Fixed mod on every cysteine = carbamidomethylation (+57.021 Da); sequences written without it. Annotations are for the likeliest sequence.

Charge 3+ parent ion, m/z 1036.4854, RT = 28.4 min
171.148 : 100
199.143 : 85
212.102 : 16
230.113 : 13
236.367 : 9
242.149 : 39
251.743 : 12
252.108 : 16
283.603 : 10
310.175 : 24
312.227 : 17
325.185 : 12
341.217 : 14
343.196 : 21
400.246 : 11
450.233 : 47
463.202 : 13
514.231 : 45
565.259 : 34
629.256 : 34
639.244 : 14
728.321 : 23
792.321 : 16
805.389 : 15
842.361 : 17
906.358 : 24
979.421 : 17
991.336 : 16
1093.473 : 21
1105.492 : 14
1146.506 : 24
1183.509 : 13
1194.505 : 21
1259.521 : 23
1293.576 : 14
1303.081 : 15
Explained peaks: a2 (171.148) | b2 (199.143) | int(NP) (212.102) | int(QT) (230.113) | int(IQ) (242.149) | int(NH) (252.108) | y2 (310.175) | b3 (312.227) | int(IQT-H2O) (325.185) | int(VIQ) (341.217) | int(IQT) (343.196) | y4-CH4SO (450.233) | int(NPNH) (463.202) | y4 (514.231) | y5-CH4SO (565.259) | y5 (629.256) | y6-CH4SO (728.321) | y6 (792.321) | y7-CH4SO (842.361) | y7 (906.358) | y8-CH4SO (979.421) | y10-CH4SO (1194.505) | y11-CH4SO (1293.576)
Top hit: VVIQTYNPNHNTIQQVTNHNYN[+0.9840]GM[+15.9949]YK
How sure: 90%
Mods: deamidation on N22 and oxidation on M24 | Molecular formula: C135H203N39O44S | Calculated mass: 3106.4567 Da | Error: -7.2 ppm | Share of listed intensity explained: 77% | Bond coverage: 7 of 25 | Taxon: Flavobacterium johnsoniae | Residues whose order the peaks leave open: Q4-H19, G23-M24, Y25-K26

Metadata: The origin of the sample is Flavobacterium johnsoniae UW101. The sample: strain: UW101; material: soluble fraction; extract: SDS-PAGE gel bands, trypsin digest. Digestion enzyme: trypsin. Mass spectrometer: Orbitrap Fusion Lumos.